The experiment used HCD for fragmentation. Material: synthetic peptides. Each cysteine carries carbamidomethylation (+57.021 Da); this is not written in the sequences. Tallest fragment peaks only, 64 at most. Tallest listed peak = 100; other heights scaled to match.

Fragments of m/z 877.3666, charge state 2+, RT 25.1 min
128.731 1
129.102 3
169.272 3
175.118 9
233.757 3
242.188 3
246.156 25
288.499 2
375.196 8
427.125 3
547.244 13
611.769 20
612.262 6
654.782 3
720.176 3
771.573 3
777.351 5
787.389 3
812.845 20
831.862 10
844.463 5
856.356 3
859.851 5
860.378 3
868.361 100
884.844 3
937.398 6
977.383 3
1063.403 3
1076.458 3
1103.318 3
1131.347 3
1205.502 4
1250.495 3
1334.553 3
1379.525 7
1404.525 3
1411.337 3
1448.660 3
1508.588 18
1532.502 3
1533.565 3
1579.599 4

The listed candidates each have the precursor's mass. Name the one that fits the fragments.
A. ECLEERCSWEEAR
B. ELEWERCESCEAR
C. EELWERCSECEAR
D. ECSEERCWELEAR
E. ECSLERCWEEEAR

A, that is, ECLEERCSWEEAR. The number of matched b and y ions is 13 for A, 7 for B, 7 for C, 7 for D and 8 for E.

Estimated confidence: 99%
Labelled peaks: 175.12: y1 | 246.16: y2 | 375.20: y3 | 547.24: y8++ | 611.77: y9++ | 777.35: y6 | 812.85: y12++ | 868.36: parent-H2O++ | 937.40: y7 | 977.38: b7 | 1076.46: y8-NH3 | 1205.50: y9-NH3 | 1250.50: b9 | 1334.55: y10-NH3 | 1379.53: b10 | 1508.59: b11 | 1579.60: b12